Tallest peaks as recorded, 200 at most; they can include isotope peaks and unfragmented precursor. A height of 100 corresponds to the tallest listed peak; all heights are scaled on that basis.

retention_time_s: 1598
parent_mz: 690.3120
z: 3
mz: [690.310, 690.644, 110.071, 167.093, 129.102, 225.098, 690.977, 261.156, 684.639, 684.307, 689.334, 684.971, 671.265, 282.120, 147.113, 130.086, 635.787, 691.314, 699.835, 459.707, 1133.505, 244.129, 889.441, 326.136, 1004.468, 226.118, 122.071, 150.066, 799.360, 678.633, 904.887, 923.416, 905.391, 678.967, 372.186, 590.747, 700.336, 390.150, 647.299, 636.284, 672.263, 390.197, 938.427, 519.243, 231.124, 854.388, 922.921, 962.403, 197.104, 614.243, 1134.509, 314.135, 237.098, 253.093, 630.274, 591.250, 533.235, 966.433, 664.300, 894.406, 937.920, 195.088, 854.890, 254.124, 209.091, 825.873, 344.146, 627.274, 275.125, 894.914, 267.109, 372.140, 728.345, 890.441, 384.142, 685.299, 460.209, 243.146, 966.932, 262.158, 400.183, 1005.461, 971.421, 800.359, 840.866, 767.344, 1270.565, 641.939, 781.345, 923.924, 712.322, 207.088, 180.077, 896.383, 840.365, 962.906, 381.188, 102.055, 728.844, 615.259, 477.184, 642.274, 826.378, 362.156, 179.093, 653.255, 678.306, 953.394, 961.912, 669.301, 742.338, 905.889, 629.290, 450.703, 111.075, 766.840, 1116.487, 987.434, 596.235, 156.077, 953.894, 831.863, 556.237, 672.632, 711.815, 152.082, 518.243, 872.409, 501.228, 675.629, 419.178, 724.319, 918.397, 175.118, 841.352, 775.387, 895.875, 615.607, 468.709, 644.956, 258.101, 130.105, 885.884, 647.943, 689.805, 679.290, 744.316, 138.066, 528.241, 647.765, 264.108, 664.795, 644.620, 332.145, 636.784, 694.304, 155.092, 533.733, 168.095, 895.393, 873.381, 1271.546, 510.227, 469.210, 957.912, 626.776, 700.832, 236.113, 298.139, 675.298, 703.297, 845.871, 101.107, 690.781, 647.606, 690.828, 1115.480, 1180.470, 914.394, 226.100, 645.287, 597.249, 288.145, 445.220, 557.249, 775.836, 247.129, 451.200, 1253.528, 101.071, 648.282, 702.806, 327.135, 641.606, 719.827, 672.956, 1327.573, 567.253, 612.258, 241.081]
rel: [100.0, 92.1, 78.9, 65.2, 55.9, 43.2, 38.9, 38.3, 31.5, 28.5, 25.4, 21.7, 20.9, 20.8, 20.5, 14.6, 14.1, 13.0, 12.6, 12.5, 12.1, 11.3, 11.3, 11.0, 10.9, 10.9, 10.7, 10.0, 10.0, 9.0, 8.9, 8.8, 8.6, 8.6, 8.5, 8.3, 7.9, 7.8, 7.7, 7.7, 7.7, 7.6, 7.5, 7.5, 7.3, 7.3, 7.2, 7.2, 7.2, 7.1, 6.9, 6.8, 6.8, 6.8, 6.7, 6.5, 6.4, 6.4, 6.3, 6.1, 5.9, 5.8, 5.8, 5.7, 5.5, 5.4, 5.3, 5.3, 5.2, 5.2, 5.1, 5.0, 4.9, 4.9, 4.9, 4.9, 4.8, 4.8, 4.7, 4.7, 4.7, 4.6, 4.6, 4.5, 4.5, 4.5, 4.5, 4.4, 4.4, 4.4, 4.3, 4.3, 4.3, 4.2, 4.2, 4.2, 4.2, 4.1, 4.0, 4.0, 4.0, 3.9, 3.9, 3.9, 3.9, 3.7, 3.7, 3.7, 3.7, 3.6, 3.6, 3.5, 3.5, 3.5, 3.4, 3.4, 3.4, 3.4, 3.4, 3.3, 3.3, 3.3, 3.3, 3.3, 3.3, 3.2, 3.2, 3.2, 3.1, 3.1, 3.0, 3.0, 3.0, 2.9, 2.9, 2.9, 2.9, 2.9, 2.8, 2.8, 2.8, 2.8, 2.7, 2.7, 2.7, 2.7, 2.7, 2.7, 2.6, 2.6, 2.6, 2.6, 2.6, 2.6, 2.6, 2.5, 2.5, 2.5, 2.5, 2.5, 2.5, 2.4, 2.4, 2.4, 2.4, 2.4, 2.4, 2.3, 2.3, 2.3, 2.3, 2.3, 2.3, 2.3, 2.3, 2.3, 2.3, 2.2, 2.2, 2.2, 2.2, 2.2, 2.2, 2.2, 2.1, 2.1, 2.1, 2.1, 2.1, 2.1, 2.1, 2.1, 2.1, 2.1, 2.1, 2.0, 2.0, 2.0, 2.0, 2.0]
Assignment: HSHH(+57.02)DKHEDNKQEENK
ID confidence: low
Next best: (+57.02)-HSHHDKHEDNKQEENK (very low); H(+57.02)SHHDKHEDNKQEENK (very low)
These differ only in where the modification sits.
Taxon: Homo sapiens
Peak labels for the leading candidate: 690.310 -> precursor^3+; 690.644 -> precursor^3+ isotope; 110.071 -> imm. H; 129.102 -> y(1)-18; 225.098 -> b(2); 690.977 -> precursor^3+ 2nd isotope; 261.156 -> y(2); 684.639 -> precursor-18^3+ isotope; 684.307 -> precursor-18^3+; 684.971 -> precursor-18^3+ 2nd isotope; 671.265 -> b(5); 147.113 -> y(1); 130.086 -> y(1)-17; 635.787 -> y(10)^2+; 691.314 -> precursor^3+ 3rd isotope; 699.835 -> y(11)^2+; 459.707 -> b(7)-18^2+; 1133.505 -> y(9); 244.129 -> y(2)-17; 889.441 -> y(7); 1004.468 -> y(8); 799.360 -> b(6); 904.887 -> b(14)^2+; 923.416 -> y(14)^2+ isotope; 905.391 -> b(14)^2+ isotope; 372.186 -> y(3)-18; 590.747 -> b(9)^2+; 700.336 -> y(11)^2+ isotope; 647.299 -> y(5); 636.284 -> y(10)^2+ isotope; 672.263 -> b(5) isotope; 390.197 -> y(3); 519.243 -> y(4); 854.388 -> y(13)^2+; 922.921 -> y(14)^2+; 197.104 -> a(2); 1134.509 -> y(9) isotope; 630.274 -> y(5)-17; 591.250 -> b(9)^2+ isotope; 533.235 -> b(8)^2+; 966.433 -> y(15)^2+; 854.890 -> y(13)^2+ isotope; 344.146 -> b(3)-18; 627.274 -> y(10)-17^2+; 267.109 -> int. HE; 890.441 -> y(7) isotope; 685.299 -> precursor-18^3+ 3rd isotope; 460.209 -> b(7)-18^2+ isotope; 243.146 -> y(2)-18; 966.932 -> y(15)^2+ isotope; 262.158 -> y(2) isotope; 400.183 -> b(6)^2+; 800.359 -> b(6) isotope; 840.866 -> b(13)^2+ isotope; 767.344 -> b(12)-18^2+ isotope; 1270.565 -> y(10); 781.345 -> b(6)-18; 923.924 -> y(14)^2+ 2nd isotope; 712.322 -> b(11)^2+ isotope; 207.088 -> b(2)-18; 896.383 -> b(14)-17^2+; 840.365 -> b(13)^2+; 381.188 -> int. DKH; 102.055 -> imm. E; 362.156 -> b(3); 653.255 -> b(5)-18; 953.394 -> b(15)-17^2+; 961.912 -> b(15)^2+; 905.889 -> b(14)^2+ 2nd isotope; 629.290 -> y(5)-18; 111.075 -> imm. H isotope; 766.840 -> b(12)-18^2+; 1116.487 -> y(9)-17; 987.434 -> y(8)-17; 953.894 -> b(15)-17^2+ isotope; 556.237 -> b(4); 711.815 -> b(11)^2+; 872.409 -> y(7)-17; 501.228 -> y(4)-18; 419.178 -> int. SHH(+57.02); 775.387 -> y(6); 895.875 -> b(14)-18^2+; 468.709 -> b(7)^2+; 644.956 -> y(15)^3+ isotope; 130.105 -> y(1)-18 isotope; 528.241 -> a(4); 647.765 -> b(10)^2+; 644.620 -> y(15)^3+; 332.145 -> int. HH(+57.02); 636.784 -> y(10)^2+ 2nd isotope; 533.733 -> b(8)^2+ isotope; 510.227 -> int. DKHE; 469.210 -> b(7)^2+ isotope; 957.912 -> y(15)-17^2+; 626.776 -> y(10)-18^2+; 700.832 -> y(11)^2+ 2nd isotope; 703.297 -> b(11)-17^2+; 845.871 -> y(13)-17^2+; 101.107 -> imm. K; 226.100 -> b(2) isotope; 645.287 -> y(15)^3+ 2nd isotope; 445.220 -> y(7)^2+; 1253.528 -> y(10)-17; 101.071 -> imm. Q; 702.806 -> b(11)-18^2+; 567.253 -> y(9)^2+

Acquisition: Organism: Homo sapiens. Sample conditions: material: skin stratum corneum (tape strip); clinical group: actinic keratosis lesion. Enzymatic digestion was performed using trypsin. Tandem mass spectra were obtained on Q Exactive by means of HCD fragmentation.